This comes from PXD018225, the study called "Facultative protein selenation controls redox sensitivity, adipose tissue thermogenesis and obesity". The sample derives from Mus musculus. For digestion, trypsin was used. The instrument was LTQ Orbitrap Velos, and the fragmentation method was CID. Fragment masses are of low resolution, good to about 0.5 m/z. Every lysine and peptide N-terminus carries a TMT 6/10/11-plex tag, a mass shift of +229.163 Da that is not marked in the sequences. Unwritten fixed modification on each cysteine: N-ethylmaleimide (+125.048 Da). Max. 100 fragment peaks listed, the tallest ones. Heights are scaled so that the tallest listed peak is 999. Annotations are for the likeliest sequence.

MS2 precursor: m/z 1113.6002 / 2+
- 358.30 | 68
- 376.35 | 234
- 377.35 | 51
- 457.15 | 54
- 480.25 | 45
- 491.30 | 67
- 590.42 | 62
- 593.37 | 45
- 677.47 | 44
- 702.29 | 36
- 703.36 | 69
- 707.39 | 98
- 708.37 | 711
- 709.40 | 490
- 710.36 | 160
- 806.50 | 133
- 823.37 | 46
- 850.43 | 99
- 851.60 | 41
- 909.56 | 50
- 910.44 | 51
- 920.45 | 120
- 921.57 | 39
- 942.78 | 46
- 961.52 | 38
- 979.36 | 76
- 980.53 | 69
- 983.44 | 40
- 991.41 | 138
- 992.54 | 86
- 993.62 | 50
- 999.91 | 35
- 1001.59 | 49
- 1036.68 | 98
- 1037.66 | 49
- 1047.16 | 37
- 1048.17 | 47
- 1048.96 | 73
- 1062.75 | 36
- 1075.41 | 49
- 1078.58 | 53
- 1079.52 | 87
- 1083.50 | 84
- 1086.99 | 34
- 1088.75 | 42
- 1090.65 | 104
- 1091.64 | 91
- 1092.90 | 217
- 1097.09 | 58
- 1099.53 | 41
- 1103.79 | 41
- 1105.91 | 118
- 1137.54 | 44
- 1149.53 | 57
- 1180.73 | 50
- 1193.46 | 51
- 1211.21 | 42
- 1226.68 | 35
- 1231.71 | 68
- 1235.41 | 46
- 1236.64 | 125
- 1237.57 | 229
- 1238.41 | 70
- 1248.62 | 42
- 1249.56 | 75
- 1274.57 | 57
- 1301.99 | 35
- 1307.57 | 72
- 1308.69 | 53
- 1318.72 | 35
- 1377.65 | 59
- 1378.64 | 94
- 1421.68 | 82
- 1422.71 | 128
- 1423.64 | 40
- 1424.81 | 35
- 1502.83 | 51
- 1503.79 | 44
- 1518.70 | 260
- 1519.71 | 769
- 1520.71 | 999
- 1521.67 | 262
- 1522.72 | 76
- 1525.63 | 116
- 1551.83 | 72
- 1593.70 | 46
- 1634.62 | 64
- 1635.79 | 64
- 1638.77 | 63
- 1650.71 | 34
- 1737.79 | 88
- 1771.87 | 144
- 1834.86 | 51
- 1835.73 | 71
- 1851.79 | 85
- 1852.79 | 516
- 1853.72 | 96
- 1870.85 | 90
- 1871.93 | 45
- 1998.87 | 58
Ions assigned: y1-H2O+ = 358.30, y1+ = 376.35, y1+ isotope = 377.35, b2+ = 480.25, b3+ = 593.37, y4+ = 707.39, b4+ = 708.37, y6+ = 909.56, b7+ = 991.41, b7+ isotope = 992.54, b8+ = 1090.65, b8+ isotope = 1091.64, y11+ = 1421.68, b12-NH3+ = 1502.83, b12-NH3+ isotope = 1503.79, y12+ = 1518.70, b12+ = 1519.71
ID: YSIDPSVVNISDEMAK
Conf.: 0.90
Not ruled out: none in contention
Mods: only the fixed ones
Molecular formula: C92[13C]8H162N20[15N]2O32S
Bonds covered: 9 of 15
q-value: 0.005
Measured neutral mass: 2225.186 Da
Stretches of unproven order: Y1-S2, S6-V7, N9-I10, S11-D12, E13-A15